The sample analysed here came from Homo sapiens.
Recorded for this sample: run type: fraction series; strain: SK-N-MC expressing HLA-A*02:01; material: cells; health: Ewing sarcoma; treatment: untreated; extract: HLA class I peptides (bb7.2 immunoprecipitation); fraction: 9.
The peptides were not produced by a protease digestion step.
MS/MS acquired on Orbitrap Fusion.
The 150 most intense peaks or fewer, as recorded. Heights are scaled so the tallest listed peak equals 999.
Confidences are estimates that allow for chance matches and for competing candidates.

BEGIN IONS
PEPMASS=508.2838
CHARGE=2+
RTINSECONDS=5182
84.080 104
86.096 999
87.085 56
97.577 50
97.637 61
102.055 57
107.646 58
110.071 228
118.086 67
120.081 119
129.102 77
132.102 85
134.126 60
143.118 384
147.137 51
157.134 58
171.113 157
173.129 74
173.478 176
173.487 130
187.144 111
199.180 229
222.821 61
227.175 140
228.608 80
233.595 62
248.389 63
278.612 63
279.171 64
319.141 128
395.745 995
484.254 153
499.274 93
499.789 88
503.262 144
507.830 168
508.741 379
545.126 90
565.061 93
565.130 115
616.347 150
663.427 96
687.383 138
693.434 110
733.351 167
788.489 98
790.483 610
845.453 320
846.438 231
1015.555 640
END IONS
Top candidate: GLSAAISHFL (near certain, 99%)
Modifications: none; Calculated monoisotopic mass: 1014.5498 Da; Intensity explained: 39%; Bonds covered: 6 of 9; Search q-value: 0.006; Order not shown by the fragments: G1-L2, S3-A4, S7-H8
Peaks accounted for: y(1) 132.10, y(2) 279.17, y(4) 503.26, y(5) 616.35, y(6) 687.38, y(8) 845.45, b(2) 171.11, a(2) 143.12, parent-H2O++ 499.27, parent 1015.56, L/I immonium 86.10, H immonium 110.07, F immonium 120.08